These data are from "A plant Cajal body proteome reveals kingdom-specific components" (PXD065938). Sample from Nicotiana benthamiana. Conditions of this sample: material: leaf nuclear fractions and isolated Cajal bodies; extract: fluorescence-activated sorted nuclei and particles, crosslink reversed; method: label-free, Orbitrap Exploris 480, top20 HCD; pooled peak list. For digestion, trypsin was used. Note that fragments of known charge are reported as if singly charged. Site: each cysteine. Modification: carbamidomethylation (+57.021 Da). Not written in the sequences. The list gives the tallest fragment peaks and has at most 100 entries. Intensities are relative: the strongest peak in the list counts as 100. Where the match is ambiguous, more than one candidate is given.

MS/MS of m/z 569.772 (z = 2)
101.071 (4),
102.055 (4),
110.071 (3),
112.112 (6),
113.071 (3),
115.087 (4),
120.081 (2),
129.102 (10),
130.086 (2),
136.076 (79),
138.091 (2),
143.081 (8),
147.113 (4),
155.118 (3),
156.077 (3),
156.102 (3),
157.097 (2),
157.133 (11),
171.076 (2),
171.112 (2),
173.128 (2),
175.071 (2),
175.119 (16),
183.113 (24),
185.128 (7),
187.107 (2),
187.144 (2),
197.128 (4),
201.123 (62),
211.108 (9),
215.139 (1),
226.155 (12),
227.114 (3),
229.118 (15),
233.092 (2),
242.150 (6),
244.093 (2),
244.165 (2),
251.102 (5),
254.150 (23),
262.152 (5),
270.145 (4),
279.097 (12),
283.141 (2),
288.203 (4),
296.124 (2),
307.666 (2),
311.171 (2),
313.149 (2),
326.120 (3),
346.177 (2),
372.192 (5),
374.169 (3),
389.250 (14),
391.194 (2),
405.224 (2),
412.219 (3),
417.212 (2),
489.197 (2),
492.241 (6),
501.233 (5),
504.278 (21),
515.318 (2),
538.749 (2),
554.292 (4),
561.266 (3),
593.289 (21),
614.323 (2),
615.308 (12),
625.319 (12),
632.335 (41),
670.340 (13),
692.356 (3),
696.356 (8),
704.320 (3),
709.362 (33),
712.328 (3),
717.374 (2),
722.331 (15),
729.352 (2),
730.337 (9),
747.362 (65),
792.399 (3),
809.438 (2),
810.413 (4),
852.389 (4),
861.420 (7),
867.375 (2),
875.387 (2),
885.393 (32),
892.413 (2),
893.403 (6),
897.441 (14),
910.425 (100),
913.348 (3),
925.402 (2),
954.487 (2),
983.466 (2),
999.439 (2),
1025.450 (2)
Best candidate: EVYDQDTIR (confident, 99%)
PTMs: none | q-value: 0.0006 | Precursor neutral mass: 1137.529 Da | Order not shown by the fragments: E1-V2
Explained peaks: Q immonium 101.071, a1 102.055, Y immonium 136.076, y1 175.119, internal TI-CO 187.144, internal TI-H2O 197.128, a2 201.123, b2-H2O 211.108, internal TI 215.139, b2 229.118, internal DQ 244.093, internal YD-CO 251.102, internal YD 279.097, y2 288.203, y5-H2O 2+ 307.666, b3-H2O 374.169, y3 389.250, b4-H2O 489.197, y4 504.278, y5-H2O 614.323, y5-NH3 615.308, y5 632.335, y6-H2O 729.352, y6-NH3 730.337, y6 747.362, y7-H2O 892.413, y7-NH3 893.403, y7 910.425